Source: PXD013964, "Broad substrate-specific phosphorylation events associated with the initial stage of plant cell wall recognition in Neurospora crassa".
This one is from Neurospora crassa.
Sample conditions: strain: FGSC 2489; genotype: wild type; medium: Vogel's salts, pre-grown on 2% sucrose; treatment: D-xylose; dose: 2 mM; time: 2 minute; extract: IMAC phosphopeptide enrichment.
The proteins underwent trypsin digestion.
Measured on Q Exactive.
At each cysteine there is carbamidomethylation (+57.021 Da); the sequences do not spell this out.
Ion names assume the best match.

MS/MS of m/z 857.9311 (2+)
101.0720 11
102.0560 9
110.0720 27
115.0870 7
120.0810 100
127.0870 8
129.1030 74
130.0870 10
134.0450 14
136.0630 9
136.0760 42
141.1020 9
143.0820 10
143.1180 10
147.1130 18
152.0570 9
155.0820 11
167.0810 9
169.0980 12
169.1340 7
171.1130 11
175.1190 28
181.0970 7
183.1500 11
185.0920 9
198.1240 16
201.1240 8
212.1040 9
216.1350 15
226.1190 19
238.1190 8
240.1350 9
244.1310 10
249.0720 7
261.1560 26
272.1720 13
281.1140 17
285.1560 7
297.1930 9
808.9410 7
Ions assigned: 147.1130 -> y1; 261.1560 -> y2; 216.1350 -> b2; 129.1030 -> y1-H2O; 130.0870 -> y1-NH3; 244.1310 -> y2-NH3; 198.1240 -> b2-H2O; 285.1560 -> b3-H3PO4; 808.9410 -> precursor-H3PO4^2; 101.0720 -> imm. Q; 102.0560 -> imm. E; 120.0810 -> imm. F
Sequence: SKS[Phospho]KVQEQAAAFVNK
Estimated probability: 0.50
Alternatives: S[Phospho]KSKVQEQAAAFVNK (0.40)
Taxon: Neurospora crassa | Measured neutral mass: 1713.848 Da